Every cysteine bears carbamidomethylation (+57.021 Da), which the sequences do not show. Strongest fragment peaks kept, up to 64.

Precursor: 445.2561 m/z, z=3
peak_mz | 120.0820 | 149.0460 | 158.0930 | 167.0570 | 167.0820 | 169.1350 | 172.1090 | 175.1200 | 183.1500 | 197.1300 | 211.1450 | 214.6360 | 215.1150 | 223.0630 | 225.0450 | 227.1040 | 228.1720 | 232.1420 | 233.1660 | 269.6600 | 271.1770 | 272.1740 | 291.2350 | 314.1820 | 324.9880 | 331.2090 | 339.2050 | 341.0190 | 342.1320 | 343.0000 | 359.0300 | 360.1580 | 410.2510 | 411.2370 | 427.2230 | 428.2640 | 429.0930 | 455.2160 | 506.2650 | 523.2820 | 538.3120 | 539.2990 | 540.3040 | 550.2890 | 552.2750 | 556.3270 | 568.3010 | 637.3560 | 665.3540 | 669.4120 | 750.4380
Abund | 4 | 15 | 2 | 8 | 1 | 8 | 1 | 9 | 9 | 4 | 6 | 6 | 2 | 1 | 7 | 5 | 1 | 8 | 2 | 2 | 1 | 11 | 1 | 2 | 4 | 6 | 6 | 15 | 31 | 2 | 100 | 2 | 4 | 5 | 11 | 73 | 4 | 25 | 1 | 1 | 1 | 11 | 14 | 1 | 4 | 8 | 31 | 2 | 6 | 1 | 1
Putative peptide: PEDILPLQPVGR
Certainty: high, 99%
Precursor error: +4.7 ppm; Intensity explained: 61%; Cleavages seen: 10 of 11; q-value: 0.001; Peptide ends: one end was not made by the enzyme; Residues whose order the peaks leave open: P1-E2
Fragment annotation: [(158.0930, "y1-NH3"), (169.1350, "internal PV-CO"), (175.1200, "y1"), (183.1500, "internal LP-CO"), (197.1300, "internal PV"), (211.1450, "internal LP"), (214.6360, "y4++"), (215.1150, "y2-NH3"), (227.1040, "b2"), (232.1420, "y2"), (314.1820, "y3-NH3"), (331.2090, "y3"), (339.2050, "internal PLQ"), (342.1320, "b3"), (410.2510, "y4-H2O"), (411.2370, "y4-NH3"), (427.2230, "a4"), (428.2640, "y4"), (455.2160, "b4"), (539.2990, "y5-NH3"), (540.3040, "a5"), (550.2890, "b5-H2O"), (556.3270, "y5"), (568.3010, "b5"), (637.3560, "a6"), (665.3540, "b6"), (669.4120, "y6")]

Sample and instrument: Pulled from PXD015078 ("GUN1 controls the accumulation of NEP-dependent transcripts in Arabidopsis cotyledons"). Taxon: Arabidopsis thaliana. The sample: strain: Col-0; genotype: wild type; material: seedlings (cotyledons); treatment: lincomycin; time: 6 days after sowing; extract: soluble protein fraction. For digestion, trypsin was used. The experiment used Q Exactive as its mass spectrometer.